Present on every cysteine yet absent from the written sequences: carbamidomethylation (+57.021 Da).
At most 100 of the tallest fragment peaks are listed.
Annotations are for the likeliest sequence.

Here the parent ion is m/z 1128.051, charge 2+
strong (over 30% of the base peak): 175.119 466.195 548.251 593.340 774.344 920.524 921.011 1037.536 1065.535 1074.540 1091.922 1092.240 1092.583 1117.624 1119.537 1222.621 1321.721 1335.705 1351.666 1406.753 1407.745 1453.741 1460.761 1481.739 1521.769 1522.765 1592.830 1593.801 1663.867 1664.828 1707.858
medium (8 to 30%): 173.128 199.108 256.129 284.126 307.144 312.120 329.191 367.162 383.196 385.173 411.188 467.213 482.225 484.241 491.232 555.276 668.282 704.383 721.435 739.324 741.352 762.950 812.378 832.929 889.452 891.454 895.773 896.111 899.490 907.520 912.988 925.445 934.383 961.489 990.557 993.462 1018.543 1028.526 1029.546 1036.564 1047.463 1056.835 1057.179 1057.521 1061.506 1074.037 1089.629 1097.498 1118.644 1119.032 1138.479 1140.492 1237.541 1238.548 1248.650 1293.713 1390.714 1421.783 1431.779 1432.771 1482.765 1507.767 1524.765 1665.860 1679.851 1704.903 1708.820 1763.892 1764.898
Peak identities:
548.251: y5
774.344: y7
1117.624: b9
1481.739: b12
1707.858: b14
1119.537: p-NH3(2+)
1321.721: b11
491.232: y4
1764.898: b15
934.383: y8
1708.820: y15-H2O
307.144: y2
1238.548: y11 M+1
1293.713: a11
1138.479: y10
1679.851: a14
1089.629: a9
990.557: a8
1237.541: y11
1119.032: p-H2O(2+)
1018.543: b8
Top hit: RVICVNYLVGFCPEGPSCK
Confidence: 90%
Molecular formula: C98H155N27O28S3
Calculated mass: 2254.0697 Da
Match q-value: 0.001
Protein: Cleavage and polyadenylation specificity factor subunit 4 (CPSF4, O95639)
Residues: 145-163

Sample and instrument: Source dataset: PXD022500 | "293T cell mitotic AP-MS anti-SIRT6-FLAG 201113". The sample was obtained from Homo sapiens. Recorded for this sample: strain: HEK293T; material: cells; treatment: paclitaxel (mitotic arrest); time: mitosis; medium: DMEM with 10% fetal bovine serum; extract: anti-FLAG immunoprecipitation, in-gel digest. The proteins had been digested by trypsin. Run on Q Exactive HF, fragmented with HCD.